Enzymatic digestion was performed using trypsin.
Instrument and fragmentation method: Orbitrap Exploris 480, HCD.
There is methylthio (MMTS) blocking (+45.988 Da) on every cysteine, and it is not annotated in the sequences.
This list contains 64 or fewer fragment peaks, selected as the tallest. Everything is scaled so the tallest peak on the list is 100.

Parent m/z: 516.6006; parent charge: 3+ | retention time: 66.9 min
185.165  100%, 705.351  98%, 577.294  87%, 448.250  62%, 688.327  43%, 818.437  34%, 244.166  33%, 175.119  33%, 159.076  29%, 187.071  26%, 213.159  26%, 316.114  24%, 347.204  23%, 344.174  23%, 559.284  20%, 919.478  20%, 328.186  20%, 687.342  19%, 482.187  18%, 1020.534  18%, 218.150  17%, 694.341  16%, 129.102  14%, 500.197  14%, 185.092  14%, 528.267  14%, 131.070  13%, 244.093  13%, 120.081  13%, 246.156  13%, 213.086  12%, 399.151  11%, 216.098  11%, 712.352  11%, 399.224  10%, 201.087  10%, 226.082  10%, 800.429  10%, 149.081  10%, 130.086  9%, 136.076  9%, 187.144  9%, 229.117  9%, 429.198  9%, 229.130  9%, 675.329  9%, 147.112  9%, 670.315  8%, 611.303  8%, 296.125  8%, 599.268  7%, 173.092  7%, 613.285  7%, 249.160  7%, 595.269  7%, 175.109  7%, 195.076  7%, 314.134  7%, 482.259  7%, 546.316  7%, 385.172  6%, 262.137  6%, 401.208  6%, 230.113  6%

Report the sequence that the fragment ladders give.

Taking the precursor at m/z 516.6006 with its charge of 3+, we get a neutral mass of 1546.780 Da.

y ions in order from the C-terminus, measured from water plus a proton (19.018):
y1 175.119: +156.101 = R
y2 246.156: +71.037 = A
y3 347.204: +101.048 = T
y4 448.250: +101.046 = T
y5 577.294: +129.044 = E
y6 705.351: +128.057 = Q
y7 818.437: +113.086 = L/I
y8 919.478: +101.041 = T
y9 1020.534: +101.056 = T
From the final y ion to the full peptide (MH+): 527.25 = an open gap

b series read N-terminus first; origin at a proton (1.007):
b2 213.159: +212.152 = perhaps L/I + V (order unknown)
b3 328.186: +115.027 = D
b4 399.224: +71.038 = A
b5 528.267: +129.043 = E

That gives {212.152}DAETTLQETTAR; these steps do not settle the rest. I and L are not distinguished.

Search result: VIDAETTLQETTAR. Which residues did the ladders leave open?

212.152 = VI (calculated 212.152)
The peptide's calculated mass is 1546.784 Da.

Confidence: 0.99
Fragment assignments:
185.165,a2
705.351,y6
577.294,y5
448.250,y4
688.327,y6-NH3
818.437,y7
175.119,y1
159.076,internal-DA-CO
187.071,internal-DA
213.159,b2
316.114,internal-DAE
347.204,y3
344.174,y6-H2O++
559.284,y5-H2O
919.478,y8
328.186,b3
687.342,y6-H2O
1020.534,y9
528.267,b5
246.156,y2
712.352,b7-H2O
399.224,b4
201.087,internal-AE
800.429,y7-H2O
229.117,internal-ID
429.198,internal-IDAE
229.130,y2-NH3
611.303,b6-H2O
173.092,internal-TA
401.208,y7-NH3++